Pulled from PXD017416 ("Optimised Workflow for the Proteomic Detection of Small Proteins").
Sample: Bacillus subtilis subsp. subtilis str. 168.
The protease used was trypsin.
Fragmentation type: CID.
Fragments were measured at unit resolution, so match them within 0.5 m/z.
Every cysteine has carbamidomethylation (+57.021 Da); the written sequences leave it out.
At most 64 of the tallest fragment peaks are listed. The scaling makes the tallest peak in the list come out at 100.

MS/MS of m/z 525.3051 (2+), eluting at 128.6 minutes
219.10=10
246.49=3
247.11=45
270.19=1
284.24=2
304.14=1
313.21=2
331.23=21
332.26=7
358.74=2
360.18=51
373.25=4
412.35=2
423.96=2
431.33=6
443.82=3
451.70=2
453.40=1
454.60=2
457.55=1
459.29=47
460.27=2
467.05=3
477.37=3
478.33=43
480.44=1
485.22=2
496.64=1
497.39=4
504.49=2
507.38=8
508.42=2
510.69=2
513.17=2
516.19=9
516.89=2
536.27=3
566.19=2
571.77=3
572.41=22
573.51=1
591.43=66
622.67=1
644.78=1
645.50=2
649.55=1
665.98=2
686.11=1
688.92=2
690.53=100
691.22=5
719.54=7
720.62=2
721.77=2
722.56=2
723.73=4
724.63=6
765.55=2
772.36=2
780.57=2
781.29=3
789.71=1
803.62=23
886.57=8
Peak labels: no assignments
Rank 1: no confident match
Measured neutral mass: 1048.596 Da